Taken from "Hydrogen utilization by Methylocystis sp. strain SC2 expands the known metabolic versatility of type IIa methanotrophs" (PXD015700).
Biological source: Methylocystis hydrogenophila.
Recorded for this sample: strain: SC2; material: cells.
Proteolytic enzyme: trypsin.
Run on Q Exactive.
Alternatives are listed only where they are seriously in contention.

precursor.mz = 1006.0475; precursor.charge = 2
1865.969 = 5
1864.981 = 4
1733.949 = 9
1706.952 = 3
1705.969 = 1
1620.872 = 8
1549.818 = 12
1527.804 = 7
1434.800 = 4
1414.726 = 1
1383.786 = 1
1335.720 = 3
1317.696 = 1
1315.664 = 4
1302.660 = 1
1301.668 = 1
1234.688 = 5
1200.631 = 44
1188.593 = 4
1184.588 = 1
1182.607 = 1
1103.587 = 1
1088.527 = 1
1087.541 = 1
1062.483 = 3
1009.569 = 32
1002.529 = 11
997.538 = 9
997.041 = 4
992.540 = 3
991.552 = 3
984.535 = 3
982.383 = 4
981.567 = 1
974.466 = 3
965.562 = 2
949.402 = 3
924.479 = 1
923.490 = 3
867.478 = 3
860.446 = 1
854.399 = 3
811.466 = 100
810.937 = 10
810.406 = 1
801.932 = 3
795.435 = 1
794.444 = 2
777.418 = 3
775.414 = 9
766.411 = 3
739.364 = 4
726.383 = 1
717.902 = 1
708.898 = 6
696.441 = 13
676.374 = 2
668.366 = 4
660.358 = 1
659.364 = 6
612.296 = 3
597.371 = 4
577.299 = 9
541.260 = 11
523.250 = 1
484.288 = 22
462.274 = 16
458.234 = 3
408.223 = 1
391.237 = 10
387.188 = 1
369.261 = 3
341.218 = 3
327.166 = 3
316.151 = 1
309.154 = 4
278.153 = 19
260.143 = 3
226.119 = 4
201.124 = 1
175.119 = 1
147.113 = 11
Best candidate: RVLDIVDPTPQTVDALMK, 99%
Theoretical neutral mass: 2010.0820 Da
Error: -0.8 ppm
Matched intensity: 88%
Cleavages seen: 14 of 17
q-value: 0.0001
Residues whose order the peaks leave open: R1-L3, P10-Q11
Interpreted peaks: 147.11: y1, 278.15: y2, 391.24: y3, 462.27: y4, 577.30: y5, 676.37: y6, 777.42: y7, 1002.53: y9, 1103.59: y10, 1200.63: y11, 1315.66: y12, 1414.73: y13, 1527.80: y14, 369.26: b3, 484.29: b4, 597.37: b5, 696.44: b6, 811.47: b7, 1009.57: b9, 1234.69: b11, 1335.72: b12, 668.37: b12^2, 1434.80: b13, 717.90: b13^2, 1549.82: b14, 775.41: b14^2, 1620.87: b15, 810.94: b15^2, 1733.95: b16, 867.48: b16^2, 1864.98: b17, 260.14: y2-18, 1182.61: y11-18, 794.44: b7-17, 991.55: b9-18, 992.54: b9-17, 659.36: b12-18^2, 708.90: b13-18^2, 766.41: b14-18^2, 801.93: b15-18^2, 924.48: b17-17^2, 981.57: a9, 997.04: parent-18^2, 997.54: parent-17^2, 201.12: internal TV, 226.12: internal PQ, 309.15: internal TPQ-18, 316.15: internal TVD, 327.17: internal TPQ, 387.19: internal TVDA, 541.26: internal PQTVD, 612.30: internal PQTVDA